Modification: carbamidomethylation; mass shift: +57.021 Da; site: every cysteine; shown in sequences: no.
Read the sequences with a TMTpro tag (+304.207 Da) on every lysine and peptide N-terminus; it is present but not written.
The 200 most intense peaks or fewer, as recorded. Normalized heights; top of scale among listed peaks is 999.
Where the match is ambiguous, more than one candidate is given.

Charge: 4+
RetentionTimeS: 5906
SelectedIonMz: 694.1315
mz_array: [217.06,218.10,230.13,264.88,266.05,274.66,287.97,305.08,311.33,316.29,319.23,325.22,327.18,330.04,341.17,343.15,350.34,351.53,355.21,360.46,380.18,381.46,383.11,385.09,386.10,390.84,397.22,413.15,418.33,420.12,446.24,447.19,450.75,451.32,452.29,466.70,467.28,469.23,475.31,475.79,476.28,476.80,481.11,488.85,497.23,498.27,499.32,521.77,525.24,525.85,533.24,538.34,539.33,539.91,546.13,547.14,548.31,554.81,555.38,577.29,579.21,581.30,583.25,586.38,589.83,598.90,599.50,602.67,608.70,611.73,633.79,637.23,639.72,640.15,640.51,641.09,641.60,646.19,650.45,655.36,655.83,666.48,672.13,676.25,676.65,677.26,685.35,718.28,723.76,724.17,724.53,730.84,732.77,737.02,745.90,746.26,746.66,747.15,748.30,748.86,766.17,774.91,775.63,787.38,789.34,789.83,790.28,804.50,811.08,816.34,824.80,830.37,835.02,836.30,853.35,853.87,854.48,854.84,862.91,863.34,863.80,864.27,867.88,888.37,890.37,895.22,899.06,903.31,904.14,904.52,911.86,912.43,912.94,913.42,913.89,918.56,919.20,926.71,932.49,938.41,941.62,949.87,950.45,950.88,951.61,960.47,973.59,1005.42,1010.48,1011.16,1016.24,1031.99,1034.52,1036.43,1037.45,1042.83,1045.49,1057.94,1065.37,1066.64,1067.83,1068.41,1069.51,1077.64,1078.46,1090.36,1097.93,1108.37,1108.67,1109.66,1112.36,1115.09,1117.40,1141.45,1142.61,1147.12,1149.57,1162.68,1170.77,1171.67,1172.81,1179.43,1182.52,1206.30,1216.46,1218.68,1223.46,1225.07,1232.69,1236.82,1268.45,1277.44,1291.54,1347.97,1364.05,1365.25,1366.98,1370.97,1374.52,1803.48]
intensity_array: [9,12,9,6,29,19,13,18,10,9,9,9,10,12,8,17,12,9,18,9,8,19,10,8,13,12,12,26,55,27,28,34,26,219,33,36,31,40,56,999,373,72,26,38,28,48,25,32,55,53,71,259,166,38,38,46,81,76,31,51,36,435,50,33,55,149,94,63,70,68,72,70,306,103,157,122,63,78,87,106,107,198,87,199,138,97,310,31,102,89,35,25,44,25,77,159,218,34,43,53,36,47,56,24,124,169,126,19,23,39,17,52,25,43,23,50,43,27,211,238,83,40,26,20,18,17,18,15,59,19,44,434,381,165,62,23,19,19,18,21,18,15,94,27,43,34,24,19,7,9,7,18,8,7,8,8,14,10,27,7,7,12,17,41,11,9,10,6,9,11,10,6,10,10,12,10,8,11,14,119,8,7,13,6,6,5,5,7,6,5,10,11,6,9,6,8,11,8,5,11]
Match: EAMEATGANVSVLFVPPAFSK (confidence 99%)
Formula: C114[13C]14H203N25[15N]4O36S
Calculated mass: 2772.5017 Da
Share of listed intensity explained: 29%
Precursor neutral mass: 2772.497 Da
Order taken from the database: E1-A8, N9-V10, S11-V12, P17-A18
Peak annotations:
| m/z | ion |
|---|---|
| 451.32 | y_1 |
| 452.29 | y_1 iso1 |
| 475.79 | y_6^2+ |
| 538.34 | y_2 |
| 598.90 | y_8^2+ |
| 639.72 | b_10^2+ |
| 655.83 | y_9^2+ |
| 685.35 | y_3 |
| 723.76 | b_12-H2O^2+ |
| 789.34 | b_13^2+ or y_12-H2O^2+ |
| 853.35 | y_5 |
| 863.34 | b_14^2+ |
| 912.43 | b_15^2+ |
| 950.45 | y_6 |
| 1065.37 | b_8 |

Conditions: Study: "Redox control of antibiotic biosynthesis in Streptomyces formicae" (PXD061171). The origin of the sample is Streptomyces formicae. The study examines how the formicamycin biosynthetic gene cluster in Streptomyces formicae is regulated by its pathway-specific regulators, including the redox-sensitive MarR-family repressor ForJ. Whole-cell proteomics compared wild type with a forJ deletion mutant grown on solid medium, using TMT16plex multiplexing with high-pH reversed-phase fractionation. Conditions of this sample: material: whole-cell biomass; medium: SFM agar; time: 5 days growth. enzyme=trypsin. Fragmentation: CID; instrument: Orbitrap Eclipse. Low-resolution MS/MS; allow 0.5 m/z on fragment masses.